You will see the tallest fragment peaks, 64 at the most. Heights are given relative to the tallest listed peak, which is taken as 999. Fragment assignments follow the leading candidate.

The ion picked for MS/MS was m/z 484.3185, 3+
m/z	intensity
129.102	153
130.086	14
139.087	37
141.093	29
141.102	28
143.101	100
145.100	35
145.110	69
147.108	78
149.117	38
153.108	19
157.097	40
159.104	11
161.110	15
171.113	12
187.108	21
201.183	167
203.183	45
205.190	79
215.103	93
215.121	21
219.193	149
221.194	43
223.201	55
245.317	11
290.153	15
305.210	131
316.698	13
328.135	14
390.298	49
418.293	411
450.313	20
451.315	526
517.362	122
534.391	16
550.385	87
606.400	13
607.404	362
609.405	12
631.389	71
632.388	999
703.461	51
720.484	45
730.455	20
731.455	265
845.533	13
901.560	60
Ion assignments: 129.10 int(GV-CO), 157.10 int(GV), 171.11 int(LG), 187.11 int(VD-CO), 215.10 int(VD), 305.21 whole tag, 390.30 a_1, 418.29 b_1, 451.32 y_1, 517.36 b_2, 550.39 y_2, 607.40 y_3, 632.39 b_3, 703.46 y_4-NH3, 720.48 y_4, 731.46 b_4, 901.56 b_6
Putative peptide: (+304.21)-IVDVLGVK(+304.21)
How sure: near certain
Modified residues: an iTRAQ 8-plex tag on the N-terminus and an iTRAQ 8-plex tag on K8
Formula: C53[13C]14H119N15[15N]2O17
Bonds covered: 7 of 7
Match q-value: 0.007
Protein match: cAMP-dependent protein kinase type II-alpha regulatory subunit (A0A5B8IE44)
Location: 272-279
Neutral mass: 1449.934 Da
Order taken from the database: none

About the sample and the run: Cleaved with trypsin. Data acquired on Q Exactive.